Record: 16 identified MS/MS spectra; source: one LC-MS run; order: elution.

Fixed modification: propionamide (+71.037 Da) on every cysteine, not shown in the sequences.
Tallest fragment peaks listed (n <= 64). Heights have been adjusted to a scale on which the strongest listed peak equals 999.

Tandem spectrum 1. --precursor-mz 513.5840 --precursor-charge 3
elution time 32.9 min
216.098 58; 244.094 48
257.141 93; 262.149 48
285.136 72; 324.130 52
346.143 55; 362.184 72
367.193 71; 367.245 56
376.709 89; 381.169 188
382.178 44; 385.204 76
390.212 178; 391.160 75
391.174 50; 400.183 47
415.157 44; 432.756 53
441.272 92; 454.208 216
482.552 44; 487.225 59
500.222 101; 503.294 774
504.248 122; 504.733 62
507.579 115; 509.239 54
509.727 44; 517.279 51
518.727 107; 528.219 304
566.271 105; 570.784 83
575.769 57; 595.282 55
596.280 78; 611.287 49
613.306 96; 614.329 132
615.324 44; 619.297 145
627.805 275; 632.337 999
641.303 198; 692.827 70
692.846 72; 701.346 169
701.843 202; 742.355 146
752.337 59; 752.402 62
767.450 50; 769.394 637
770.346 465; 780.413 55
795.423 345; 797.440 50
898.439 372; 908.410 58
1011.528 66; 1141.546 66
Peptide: HFNELEHELQSR
Reliability: high, 99%
Fragment annotation: 262.15 = y2 | 390.21 = y3 | 503.29 = y4 | 632.34 = y5 | 769.39 = y6 | 385.20 = y6++ | 898.44 = y7 | 1011.53 = y8 | 570.78 = y9++ | 627.81 = y10++ | 701.35 = y11++ | 285.14 = b2 | 528.22 = b4 | 641.30 = b5 | 770.35 = b6 | 454.21 = b7++ | 518.73 = b8++ | 614.33 = y5-H2O | 619.30 = y10-NH3++ | 692.83 = y11-NH3++ | 381.17 = b3-H2O | 752.34 = b6-H2O | 509.73 = b8-H2O++ | 566.27 = b9-H2O++ | 257.14 = a2 | 500.22 = a4 | 613.31 = a5 | 742.36 = a6 | 507.58 = p-H2O+++ | 216.10 = internal QS | 244.09 = internal NE | 391.16 = internal FNE | 504.25 = internal FNEL | 509.24 = internal ELEH | 701.84 = y11++ isotope

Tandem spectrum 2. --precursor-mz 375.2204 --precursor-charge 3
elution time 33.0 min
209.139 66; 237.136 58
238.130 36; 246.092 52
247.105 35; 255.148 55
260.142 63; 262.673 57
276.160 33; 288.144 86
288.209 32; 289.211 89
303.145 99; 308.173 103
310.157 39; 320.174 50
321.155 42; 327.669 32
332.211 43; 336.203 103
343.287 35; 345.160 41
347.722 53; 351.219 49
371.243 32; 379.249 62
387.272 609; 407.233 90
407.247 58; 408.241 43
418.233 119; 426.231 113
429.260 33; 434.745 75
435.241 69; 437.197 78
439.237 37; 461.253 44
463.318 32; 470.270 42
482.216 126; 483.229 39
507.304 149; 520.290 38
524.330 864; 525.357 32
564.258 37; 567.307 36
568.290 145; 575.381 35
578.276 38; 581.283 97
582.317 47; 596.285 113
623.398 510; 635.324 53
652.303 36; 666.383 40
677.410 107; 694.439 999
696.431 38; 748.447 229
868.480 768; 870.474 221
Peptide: AALCAVHVIR
Reliability: high, 99%
Fragment annotation: 387.27 = y3 | 524.33 = y4 | 262.67 = y4++ | 623.40 = y5 | 694.44 = y6 | 347.72 = y6++ | 868.48 = y7 | 434.75 = y7++ | 507.30 = y4-NH3 | 677.41 = y6-NH3 | 426.23 = y7-NH3++ | 209.14 = internal VH-CO | 237.14 = internal VH | 246.09 = internal CA | 308.17 = internal AVH | 336.20 = internal VHV | 345.16 = internal CAV | 482.22 = internal CAVH

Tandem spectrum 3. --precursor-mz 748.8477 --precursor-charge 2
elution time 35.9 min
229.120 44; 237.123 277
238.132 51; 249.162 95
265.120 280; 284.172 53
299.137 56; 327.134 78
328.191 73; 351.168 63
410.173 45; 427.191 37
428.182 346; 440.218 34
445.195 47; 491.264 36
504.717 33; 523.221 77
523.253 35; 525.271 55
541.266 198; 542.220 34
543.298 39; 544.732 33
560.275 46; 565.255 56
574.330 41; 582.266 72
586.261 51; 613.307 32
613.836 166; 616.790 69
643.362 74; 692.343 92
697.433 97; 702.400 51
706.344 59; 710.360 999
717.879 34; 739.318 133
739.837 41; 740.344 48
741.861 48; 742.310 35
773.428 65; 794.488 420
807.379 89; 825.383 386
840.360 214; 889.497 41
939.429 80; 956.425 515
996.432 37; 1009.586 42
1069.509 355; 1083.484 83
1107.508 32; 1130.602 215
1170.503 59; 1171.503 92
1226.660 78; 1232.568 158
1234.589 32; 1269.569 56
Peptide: TYYLMDPSGNAHK
Reliability: high, 99%
Fragment annotation: 284.17 = y2 | 613.31 = y6 | 710.36 = y7 | 825.38 = y8 | 956.43 = y9 | 1069.51 = y10 | 1232.57 = y11 | 616.79 = y11++ | 265.12 = b2 | 428.18 = b3 | 541.27 = b4 | 692.34 = y7-H2O | 807.38 = y8-H2O | 410.17 = b3-H2O | 523.25 = b4-H2O | 237.12 = a2 | 739.84 = p-H2O++ | 299.14 = internal YY-CO | 327.13 = internal YY | 427.19 = internal PSGNA | 440.22 = internal YYL | 523.22 = internal YLMD | 740.34 = p-H2O++ isotope

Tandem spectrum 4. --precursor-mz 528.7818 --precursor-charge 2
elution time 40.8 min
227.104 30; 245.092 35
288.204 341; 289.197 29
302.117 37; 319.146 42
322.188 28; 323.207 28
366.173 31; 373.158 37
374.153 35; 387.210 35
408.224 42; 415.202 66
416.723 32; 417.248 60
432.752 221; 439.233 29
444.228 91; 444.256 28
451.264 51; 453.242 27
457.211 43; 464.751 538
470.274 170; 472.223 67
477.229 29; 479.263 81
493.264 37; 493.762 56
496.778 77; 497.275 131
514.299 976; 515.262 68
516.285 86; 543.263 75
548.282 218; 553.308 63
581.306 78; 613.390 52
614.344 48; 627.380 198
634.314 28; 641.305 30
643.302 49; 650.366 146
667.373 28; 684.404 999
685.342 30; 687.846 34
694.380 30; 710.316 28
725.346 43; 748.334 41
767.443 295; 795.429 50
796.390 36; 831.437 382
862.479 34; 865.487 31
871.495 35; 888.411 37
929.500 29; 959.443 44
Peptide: AGPM[Oxidation]GLPEIR
Reliability: high, 99%
Fragment annotation: 288.20 = y2 | 417.25 = y3 | 514.30 = y4 | 627.38 = y5 | 684.40 = y6 | 831.44 = y7 | 464.75 = y8++ | 493.26 = y9++ | 373.16 = b4 | 543.26 = b6 | 497.28 = y4-NH3 | 667.37 = y6-NH3 | 767.44 = y7-CH4SO | 432.75 = y8-CH4SO++ | 479.26 = b6-CH4SO | 515.26 = a6 | 496.78 = p-CH4SO++ | 227.10 = internal PE | 302.12 = internal GPM[Oxidation] | 415.20 = internal PM[Oxidation]GL

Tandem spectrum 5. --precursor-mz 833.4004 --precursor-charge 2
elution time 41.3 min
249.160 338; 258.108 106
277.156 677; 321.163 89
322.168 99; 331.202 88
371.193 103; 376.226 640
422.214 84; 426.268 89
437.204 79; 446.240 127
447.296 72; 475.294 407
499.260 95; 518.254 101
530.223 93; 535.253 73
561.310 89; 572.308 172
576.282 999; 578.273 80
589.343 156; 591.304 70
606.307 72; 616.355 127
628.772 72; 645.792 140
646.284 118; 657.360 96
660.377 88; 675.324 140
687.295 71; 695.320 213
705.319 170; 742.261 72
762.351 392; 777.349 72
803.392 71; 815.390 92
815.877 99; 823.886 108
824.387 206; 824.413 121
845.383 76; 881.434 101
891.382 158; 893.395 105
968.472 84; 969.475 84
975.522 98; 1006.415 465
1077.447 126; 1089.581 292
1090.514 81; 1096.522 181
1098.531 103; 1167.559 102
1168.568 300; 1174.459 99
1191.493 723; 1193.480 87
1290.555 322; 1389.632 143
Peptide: YLVVNADEGEPGTCK
Reliability: high, 99%
Fragment annotation: 321.16 = y2 | 422.21 = y3 | 576.28 = y5 | 705.32 = y6 | 762.35 = y7 | 891.38 = y8 | 1006.42 = y9 | 1077.45 = y10 | 1191.49 = y11 | 1290.56 = y12 | 645.79 = y12++ | 1389.63 = y13 | 695.32 = y13++ | 277.16 = b2 | 376.23 = b3 | 475.29 = b4 | 589.34 = b5 | 660.38 = b6 | 1090.51 = b10 | 530.22 = y10-H2O++ | 1174.46 = y11-NH3 | 572.31 = b5-NH3 | 249.16 = a2 | 447.30 = a4 | 824.39 = p-H2O++

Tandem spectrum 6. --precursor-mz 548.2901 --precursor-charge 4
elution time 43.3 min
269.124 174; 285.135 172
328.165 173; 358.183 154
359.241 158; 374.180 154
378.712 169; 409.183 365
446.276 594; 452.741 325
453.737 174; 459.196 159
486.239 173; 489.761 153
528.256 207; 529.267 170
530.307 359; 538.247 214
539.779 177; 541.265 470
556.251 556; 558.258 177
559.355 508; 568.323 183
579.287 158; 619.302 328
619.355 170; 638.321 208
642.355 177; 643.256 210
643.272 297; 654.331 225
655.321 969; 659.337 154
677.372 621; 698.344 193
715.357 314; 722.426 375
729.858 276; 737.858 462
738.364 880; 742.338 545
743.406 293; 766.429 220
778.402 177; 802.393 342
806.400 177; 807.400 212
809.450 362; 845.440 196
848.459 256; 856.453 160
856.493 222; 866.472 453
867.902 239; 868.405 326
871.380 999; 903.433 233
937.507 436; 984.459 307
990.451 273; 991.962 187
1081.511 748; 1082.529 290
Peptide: TKPSSHFVPKPIEVCMYR
Reliability: fairly high, 90%
Fragment annotation: 643.27 = y4 | 742.34 = y5 | 871.38 = y6 | 984.46 = y7 | 1081.51 = y8 | 541.27 = y8++ | 845.44 = y13++ | 654.33 = y16+++ | 638.32 = b6 | 409.18 = internal PSSH | 459.20 = internal SSHF | 556.25 = internal PSSHF | 655.32 = internal PSSHFV
Another precursor seems to contribute: ASAGSYISALR, 2+, precursor 548.30. Ions: 359.24 = y3 | 446.28 = y4 | 559.36 = y5 | 809.45 = y7 | 866.47 = y8 | 937.51 = y9

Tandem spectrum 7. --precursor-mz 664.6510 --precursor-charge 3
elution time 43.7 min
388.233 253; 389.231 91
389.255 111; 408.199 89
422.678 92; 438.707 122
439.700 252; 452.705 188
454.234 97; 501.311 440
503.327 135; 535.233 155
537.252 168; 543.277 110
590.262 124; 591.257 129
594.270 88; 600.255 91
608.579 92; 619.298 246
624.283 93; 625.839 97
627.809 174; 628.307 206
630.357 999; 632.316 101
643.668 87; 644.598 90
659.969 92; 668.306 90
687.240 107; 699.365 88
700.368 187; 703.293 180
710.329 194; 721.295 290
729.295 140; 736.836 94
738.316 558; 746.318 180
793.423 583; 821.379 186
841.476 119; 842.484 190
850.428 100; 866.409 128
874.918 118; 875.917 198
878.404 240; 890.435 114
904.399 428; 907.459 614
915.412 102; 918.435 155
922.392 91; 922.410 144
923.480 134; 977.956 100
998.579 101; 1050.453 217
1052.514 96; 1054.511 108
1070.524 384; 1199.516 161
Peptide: KNYMSNPSYNYEIVNR
Reliability: high, 99%
Fragment annotation: 388.23 = y3 | 501.31 = y4 | 630.36 = y5 | 793.42 = y6 | 907.46 = y7 | 454.23 = y7++ | 1070.52 = y8 | 627.81 = y10++ | 537.25 = b4 | 624.28 = b5 | 738.32 = b6 | 922.41 = b8 | 1199.52 = b10 | 600.26 = b10++ | 746.32 = b12++ | 890.44 = y7-NH3 | 1052.51 = y8-H2O | 619.30 = y10-NH3++ | 866.41 = y14-H2O++ | 721.30 = b6-NH3 | 904.40 = b8-H2O | 452.71 = b8-H2O++ | 591.26 = b10-H2O++ | 710.33 = a6 | 628.31 = y10++ isotope
Another precursor seems to contribute: KIPGISSTGVGDGGNELGM[Oxidation]GK, 3+, precursor 664.01. Ions: 821.38 = y8 | 841.48 = b9 | 878.40 = y9 | 1050.45 = y11

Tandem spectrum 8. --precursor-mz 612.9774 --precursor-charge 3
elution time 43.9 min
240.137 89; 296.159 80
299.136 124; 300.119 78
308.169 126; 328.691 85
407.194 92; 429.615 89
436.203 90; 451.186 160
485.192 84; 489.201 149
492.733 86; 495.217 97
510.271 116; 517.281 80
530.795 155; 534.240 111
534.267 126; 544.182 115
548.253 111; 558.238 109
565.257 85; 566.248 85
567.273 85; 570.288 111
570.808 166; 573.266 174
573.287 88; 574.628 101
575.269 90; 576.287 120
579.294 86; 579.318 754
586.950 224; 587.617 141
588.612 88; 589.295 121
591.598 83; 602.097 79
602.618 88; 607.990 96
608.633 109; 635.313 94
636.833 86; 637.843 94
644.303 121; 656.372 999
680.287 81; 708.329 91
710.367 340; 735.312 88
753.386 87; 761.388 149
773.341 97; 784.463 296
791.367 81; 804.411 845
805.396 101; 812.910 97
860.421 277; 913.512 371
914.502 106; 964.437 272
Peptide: TQSTFDPFEKPANQVK
Reliability: high, 99%
Fragment annotation: 656.37 = y6 | 328.69 = y6++ | 784.46 = y7 | 913.51 = y8 | 530.80 = y9++ | 579.32 = y10++ | 636.83 = y11++ | 710.37 = y12++ | 804.41 = y14++ | 579.29 = y15+++ | 565.26 = b5 | 680.29 = b6 | 570.81 = y10-NH3++ | 299.14 = b3-H2O | 300.12 = b3-NH3 | 451.19 = internal STFD | 489.20 = internal DPFE

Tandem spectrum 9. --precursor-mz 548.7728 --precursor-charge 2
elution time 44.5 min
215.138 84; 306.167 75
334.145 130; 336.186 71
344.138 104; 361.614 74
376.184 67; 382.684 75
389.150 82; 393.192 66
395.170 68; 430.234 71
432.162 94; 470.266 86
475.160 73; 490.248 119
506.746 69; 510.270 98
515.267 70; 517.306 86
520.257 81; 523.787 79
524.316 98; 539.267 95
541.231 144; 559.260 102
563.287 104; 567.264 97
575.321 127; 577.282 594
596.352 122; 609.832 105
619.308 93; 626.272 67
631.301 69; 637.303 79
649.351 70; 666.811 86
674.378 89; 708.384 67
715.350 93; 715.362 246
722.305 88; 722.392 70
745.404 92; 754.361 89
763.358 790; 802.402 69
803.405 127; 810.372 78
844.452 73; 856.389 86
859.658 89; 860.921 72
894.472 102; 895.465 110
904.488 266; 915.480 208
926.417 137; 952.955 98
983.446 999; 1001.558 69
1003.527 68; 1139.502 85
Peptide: IGYWSEVDK
Reliability: high, 99%
Fragment annotation: 490.25 = y4 | 577.28 = y5 | 763.36 = y6 | 926.42 = y7 | 983.45 = y8 | 520.26 = b4

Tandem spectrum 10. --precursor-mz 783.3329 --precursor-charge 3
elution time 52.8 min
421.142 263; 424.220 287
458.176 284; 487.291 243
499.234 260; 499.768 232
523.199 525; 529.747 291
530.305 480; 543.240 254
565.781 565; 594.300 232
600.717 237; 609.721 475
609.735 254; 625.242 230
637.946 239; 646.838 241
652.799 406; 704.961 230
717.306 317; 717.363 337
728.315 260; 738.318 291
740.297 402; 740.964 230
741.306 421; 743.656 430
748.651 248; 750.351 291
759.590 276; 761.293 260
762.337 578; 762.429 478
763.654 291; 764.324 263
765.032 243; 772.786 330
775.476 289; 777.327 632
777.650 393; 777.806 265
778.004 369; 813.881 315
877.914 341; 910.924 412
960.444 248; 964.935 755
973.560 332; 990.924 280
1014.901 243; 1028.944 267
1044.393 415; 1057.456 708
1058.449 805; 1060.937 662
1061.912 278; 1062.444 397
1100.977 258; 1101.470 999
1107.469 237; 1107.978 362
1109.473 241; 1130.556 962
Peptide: M[Oxidation]SGECQSPHCPGTSAEFFFK
Reliability: fairly high, 90%
Fragment annotation: 717.36 = y5 | 1130.56 = y10 | 565.78 = y10++ | 652.80 = y11++ | 1028.94 = y17++ | 1057.46 = y18++ | 1100.98 = y19++ | 421.14 = b4 | 1044.39 = b9 | 609.72 = b10++ | 424.22 = y3-NH3 | 600.72 = b10-H2O++ | 777.33 = p-H2O+++ | 777.65 = p-NH3+++ | 543.24 = internal PGTSAE

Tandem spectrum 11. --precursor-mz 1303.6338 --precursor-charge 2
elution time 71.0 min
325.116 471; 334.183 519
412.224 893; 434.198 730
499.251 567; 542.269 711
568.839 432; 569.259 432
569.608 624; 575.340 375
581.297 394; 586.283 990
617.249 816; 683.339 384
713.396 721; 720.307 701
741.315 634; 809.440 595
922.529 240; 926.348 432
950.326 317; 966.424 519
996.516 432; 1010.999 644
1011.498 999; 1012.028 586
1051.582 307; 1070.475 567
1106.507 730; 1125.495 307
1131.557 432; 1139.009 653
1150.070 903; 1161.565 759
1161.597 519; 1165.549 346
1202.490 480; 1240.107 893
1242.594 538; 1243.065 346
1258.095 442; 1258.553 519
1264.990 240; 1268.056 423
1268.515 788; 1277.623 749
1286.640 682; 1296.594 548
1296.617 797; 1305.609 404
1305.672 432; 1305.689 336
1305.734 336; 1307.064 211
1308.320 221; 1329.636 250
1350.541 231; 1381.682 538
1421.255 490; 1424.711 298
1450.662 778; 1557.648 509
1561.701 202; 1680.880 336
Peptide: SEIANAPDGAGSLPCTELPHDLSLK
Reliability: fairly high, 90%
Fragment annotation: 575.34 = y5 | 809.44 = y7 | 922.53 = y8 | 1051.58 = y9 | 1680.88 = y15 | 1011.00 = y19++ | 586.28 = b6 | 683.34 = b7 | 1070.48 = b12 | 569.26 = b6-NH3 | 966.42 = b11-NH3 | 1165.55 = b13-H2O | 1011.50 = y19++ isotope

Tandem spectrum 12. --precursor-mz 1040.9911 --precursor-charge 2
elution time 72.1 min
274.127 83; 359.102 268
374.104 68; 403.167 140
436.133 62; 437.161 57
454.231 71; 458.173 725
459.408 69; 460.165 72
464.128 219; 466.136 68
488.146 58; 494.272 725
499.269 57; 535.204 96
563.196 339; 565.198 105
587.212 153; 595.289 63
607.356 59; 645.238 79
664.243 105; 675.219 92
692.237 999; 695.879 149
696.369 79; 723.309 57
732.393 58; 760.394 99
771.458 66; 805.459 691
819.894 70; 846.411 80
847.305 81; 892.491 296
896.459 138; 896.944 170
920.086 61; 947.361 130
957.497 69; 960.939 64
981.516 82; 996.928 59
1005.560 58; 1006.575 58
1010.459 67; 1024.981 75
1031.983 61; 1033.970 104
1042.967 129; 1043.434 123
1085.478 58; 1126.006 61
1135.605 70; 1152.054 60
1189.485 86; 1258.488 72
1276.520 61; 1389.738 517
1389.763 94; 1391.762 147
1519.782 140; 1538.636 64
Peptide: DCCVEPGTELSPTLPHQL
Reliability: high, 99%
Fragment annotation: 494.27 = y4 | 607.36 = y5 | 805.46 = y7 | 892.49 = y8 | 1389.74 = y13 | 896.46 = y16++ | 464.13 = b3 | 563.20 = b4 | 692.24 = b5 | 947.36 = b8 | 1189.49 = b10 | 1276.52 = b11 | 436.13 = a3 | 535.20 = a4 | 664.24 = a5 | 1031.98 = p-H2O++ | 403.17 = internal CVE

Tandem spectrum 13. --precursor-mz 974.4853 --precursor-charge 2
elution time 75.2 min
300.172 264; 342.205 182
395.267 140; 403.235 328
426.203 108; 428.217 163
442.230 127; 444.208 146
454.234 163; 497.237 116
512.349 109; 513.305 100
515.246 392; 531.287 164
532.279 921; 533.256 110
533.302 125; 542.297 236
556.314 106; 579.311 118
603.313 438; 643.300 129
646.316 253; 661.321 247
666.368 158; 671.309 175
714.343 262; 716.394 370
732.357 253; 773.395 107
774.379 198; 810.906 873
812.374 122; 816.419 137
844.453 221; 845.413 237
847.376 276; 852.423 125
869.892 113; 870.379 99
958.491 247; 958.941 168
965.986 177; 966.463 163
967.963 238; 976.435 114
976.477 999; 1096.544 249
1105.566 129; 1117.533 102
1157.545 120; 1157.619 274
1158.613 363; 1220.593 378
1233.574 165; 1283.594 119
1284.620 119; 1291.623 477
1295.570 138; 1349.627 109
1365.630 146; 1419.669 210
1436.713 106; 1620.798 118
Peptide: LIDLEMTCLAQDPTASR
Reliability: fairly high, 90%
Fragment annotation: 531.29 = y5 | 646.32 = y6 | 774.38 = y7 | 845.41 = y8 | 958.49 = y9 | 1233.57 = y11 | 342.21 = b3 | 816.42 = b7 | 1284.62 = b11-H2O

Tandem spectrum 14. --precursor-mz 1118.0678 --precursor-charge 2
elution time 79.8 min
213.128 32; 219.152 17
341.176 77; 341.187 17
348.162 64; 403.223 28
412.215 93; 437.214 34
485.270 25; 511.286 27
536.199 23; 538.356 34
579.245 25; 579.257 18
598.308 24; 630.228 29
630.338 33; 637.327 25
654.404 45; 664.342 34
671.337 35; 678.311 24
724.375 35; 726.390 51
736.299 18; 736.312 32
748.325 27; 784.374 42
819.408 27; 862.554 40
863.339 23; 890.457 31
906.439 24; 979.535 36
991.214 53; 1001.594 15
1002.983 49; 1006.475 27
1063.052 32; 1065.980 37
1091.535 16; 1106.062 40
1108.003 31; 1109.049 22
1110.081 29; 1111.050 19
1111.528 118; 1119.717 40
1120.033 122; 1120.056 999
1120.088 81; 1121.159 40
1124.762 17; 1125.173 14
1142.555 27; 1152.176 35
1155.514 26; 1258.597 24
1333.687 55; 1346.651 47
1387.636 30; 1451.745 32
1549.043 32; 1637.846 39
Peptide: [Acetyl]-AVAGAVSGEPLVHWCTQQLR
Reliability: fairly high, 90%
Fragment annotation: 819.41 = y6 | 1142.56 = y8 | 1451.75 = y11 | 726.39 = y11++ | 1637.85 = y13 | 341.19 = b4 | 412.22 = b5 | 511.29 = b6 | 598.31 = b7 | 784.37 = b9 | 1002.98 = y18-H2O++ | 637.33 = b8-H2O | 1109.05 = p-H2O++

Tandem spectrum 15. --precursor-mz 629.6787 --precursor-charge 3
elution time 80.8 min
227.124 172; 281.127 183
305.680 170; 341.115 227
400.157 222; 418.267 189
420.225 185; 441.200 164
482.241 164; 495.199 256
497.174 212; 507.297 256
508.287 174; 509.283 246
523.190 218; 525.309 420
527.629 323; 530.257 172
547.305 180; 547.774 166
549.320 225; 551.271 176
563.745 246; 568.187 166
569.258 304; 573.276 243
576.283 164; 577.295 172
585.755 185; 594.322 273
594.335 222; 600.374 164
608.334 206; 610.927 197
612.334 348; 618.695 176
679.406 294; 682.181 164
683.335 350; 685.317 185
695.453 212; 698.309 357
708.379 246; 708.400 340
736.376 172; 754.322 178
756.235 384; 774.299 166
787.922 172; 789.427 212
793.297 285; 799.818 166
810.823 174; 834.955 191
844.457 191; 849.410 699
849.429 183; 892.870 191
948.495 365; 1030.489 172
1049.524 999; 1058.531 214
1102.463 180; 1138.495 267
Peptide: SILPSNLLTVCQEGTLK
Reliability: fairly high, 90%
Fragment annotation: 418.27 = y4 | 547.31 = y5 | 849.41 = y7 | 948.50 = y8 | 1049.52 = y9 | 612.33 = b6 | 834.96 = y15-H2O++ | 594.32 = b6-H2O | 708.40 = b7-NH3

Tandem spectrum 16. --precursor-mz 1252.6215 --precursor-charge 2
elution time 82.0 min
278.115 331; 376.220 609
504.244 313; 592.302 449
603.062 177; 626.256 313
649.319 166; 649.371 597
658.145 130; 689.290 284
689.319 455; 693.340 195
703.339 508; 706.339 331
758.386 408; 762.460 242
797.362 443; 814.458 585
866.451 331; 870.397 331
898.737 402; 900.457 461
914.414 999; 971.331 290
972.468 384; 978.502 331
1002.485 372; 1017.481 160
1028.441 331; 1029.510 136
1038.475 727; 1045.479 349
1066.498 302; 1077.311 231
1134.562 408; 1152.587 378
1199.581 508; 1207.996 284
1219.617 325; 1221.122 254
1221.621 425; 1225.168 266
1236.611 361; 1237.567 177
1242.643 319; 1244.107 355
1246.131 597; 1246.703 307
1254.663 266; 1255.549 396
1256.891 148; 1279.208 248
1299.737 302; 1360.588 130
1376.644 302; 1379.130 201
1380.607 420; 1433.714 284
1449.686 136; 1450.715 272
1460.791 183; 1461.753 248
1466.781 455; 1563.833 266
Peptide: QFIDSNPNQPLVILEM[Oxidation]ESGASAK
Reliability: fairly high, 90%
Fragment annotation: 376.22 = y4 | 649.32 = y7 | 1038.48 = y10 | 1460.79 = y14 | 900.46 = y17++ | 504.24 = b4 | 1466.78 = b13 | 1236.61 = b11-H2O | 1237.57 = b11-NH3 | 1244.11 = p-NH3++

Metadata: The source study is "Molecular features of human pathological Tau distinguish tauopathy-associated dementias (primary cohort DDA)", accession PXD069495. This one is from Homo sapiens. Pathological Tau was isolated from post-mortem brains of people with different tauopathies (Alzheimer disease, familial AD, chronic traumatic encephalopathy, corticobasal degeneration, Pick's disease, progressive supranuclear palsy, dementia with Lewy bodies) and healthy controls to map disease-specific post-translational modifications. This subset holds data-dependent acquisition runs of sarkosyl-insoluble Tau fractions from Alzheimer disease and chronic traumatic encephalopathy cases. Cortex homogenised, sarkosyl-insoluble fraction isolated by ultracentrifugation, FASP trypsin digestion with acrylamide alkylation, C18 desalting; nanoElute C18 90 min gradient on timsTOF Pro in DDA-PASEF mode. Sample conditions: material: cerebral cortex; clinical group: chronic traumatic encephalopathy; extract: sarkosyl-insoluble fraction. Enzyme used for proteolysis: trypsin. Spectrometer: timsTOF Pro.